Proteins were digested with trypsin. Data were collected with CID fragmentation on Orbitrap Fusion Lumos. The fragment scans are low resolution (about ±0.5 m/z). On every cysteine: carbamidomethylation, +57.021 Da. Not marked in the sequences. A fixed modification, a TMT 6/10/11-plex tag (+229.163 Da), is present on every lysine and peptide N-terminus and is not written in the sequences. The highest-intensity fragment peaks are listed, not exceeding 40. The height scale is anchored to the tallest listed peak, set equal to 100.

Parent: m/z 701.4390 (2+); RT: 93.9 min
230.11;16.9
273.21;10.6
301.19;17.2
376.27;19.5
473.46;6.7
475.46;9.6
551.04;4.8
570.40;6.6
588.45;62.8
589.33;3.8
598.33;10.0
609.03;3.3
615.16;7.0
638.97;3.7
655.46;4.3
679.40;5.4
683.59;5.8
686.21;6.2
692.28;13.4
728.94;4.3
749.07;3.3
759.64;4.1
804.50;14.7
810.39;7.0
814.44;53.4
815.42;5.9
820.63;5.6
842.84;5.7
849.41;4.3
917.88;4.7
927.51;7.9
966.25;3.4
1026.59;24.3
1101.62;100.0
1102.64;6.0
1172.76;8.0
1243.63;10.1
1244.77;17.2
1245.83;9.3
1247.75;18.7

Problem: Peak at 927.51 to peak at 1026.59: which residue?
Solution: They sit 99.08 apart, and that matches valine (V) (residue mass 99.07).

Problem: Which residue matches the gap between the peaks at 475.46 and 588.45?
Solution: The observed gap, 112.99, agrees with the residue mass of leucine or isoleucine (L/I), 113.08.

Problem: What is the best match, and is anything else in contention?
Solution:
1) APSLTDLVK [99%]

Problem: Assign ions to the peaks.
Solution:
  273.21 a1
  301.19 b1
  376.27 y1
  475.46 y2
  588.45 y3
  589.33 y3+i
  598.33 b4
  692.28 p-H2O(2+)
  804.50 y5
  814.44 b6
  815.42 b6+i
  927.51 b7
  1026.59 b8
  1101.62 y8
  1102.64 y8+i

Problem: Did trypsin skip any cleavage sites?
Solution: No, none.